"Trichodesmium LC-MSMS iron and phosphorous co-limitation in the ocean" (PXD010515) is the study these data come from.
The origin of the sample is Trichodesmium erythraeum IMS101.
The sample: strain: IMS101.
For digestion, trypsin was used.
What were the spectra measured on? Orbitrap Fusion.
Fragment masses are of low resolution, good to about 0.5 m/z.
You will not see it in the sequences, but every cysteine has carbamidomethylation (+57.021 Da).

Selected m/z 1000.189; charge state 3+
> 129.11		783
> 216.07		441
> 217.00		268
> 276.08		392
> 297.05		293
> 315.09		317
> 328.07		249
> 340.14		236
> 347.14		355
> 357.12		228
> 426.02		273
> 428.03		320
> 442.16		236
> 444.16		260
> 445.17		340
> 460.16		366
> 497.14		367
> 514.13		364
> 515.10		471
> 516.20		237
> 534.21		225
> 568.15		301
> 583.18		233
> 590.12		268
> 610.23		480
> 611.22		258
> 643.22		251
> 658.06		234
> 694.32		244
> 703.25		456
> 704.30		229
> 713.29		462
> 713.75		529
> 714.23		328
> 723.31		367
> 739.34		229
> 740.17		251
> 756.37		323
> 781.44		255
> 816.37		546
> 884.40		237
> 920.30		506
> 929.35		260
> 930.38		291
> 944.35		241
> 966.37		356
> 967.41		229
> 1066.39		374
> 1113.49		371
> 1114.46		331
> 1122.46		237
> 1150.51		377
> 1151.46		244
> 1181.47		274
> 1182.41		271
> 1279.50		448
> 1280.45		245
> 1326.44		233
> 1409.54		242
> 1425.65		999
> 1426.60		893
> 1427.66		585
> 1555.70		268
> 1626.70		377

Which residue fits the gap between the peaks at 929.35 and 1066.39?
The spacing comes out at 137.04. That corresponds to histidine (H), residue mass 137.06.

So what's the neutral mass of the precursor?
2997.545 Da. Working: subtract the proton mass 1.00728 from the m/z, then multiply by 3.

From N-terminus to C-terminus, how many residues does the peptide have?
Length: 28 residues.

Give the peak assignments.
129.11: y1-H2O+, 216.07: b2+, 276.08: y2+, 297.05: b3-H2O+, 315.09: b3+, 347.14: y3+, 442.16: y4-H2O+, 444.16: b4+, 460.16: y4+, 497.14: b5-H2O+, 515.10: b5+, 534.21: y9++, 643.22: b7+, 703.25: y6+, 704.30: y6+ isotope, 713.29: y12++, 723.31: b15++, 739.34: b8-NH3+, 756.37: b8+, 816.37: y7+, 884.40: b9+, 929.35: y8+, 1066.39: y9+, 1113.49: b12+, 1114.46: b12+ isotope, 1122.46: y20++, 1181.47: y10+, 1326.44: b25++, 1425.65: y12+, 1555.70: b16-H2O+

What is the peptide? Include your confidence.
* SKVEAAGIQTGAFLAEPFDHLINELAEK (prob. 99%)